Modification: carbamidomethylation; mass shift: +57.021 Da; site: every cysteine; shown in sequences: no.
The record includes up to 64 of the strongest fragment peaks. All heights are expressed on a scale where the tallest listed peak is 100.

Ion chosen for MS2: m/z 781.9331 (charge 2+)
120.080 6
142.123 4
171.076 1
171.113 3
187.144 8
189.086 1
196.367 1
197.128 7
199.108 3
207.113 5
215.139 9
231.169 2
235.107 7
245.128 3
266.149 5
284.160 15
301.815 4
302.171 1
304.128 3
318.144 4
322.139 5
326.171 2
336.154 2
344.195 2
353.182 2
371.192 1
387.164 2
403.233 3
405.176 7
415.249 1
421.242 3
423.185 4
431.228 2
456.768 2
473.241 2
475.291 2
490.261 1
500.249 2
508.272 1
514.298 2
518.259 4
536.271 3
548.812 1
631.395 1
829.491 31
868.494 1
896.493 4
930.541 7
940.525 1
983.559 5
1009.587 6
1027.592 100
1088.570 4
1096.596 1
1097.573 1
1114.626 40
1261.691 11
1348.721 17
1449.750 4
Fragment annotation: {"y9": 1027.592, "y10": 1114.626, "y7": 829.491, "y12": 1348.721, "b3-H2O": 284.160, "y11": 1261.691, "b2": 215.139, "a2": 187.144, "y8": 930.541, "int. SF": 235.107, "b2-H2O": 197.128, "F immonium": 120.080, "y9-H2O": 1009.587, "int. SF-CO": 207.113, "int. SFS": 322.139, "int. TSF-H2O": 318.144, "b10": 1088.570, "int. TSFS": 423.185, "b5-H2O": 518.259, "int. SFS-H2O": 304.128, "int. PF": 245.128, "int. PT": 199.108, "int. PT-CO": 171.113, "b5": 536.271, "b4-H2O": 431.228, "y9²⁺": 514.298, "int. PFV": 344.195, "y4": 475.291, "int. TSF": 336.154, "y8-H2O²⁺": 456.768, "y2": 231.169, "int. TS-H2O": 171.076, "y7²⁺": 415.249, "int. TS": 189.086, "y10-H2O²⁺": 548.812, "y5": 631.395, "b3": 302.171}
Rank 1: ITSFSPTPTRPFVL (99%)
Mods: none | Elemental formula: C74H115N17O20 | Intensity explained: 85% | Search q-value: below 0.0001 | Protein: glucosamine-6-phosphate deaminase (SMACR_03835, A0A8S8ZHP8) | Taxon: Sordaria macrospora | Residues whose order the peaks leave open: I1-T2, P8-T9, P11-F12, V13-L14

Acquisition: Derived from Sordaria macrospora. Recorded for this sample: strain: R19027 (wild type); genotype: wild type; genome: PRJNA391581; material: mycelium; time: 7 days; medium: BMM liquid medium; method: trypsin digestion, pH 8. Enzyme used for proteolysis: trypsin.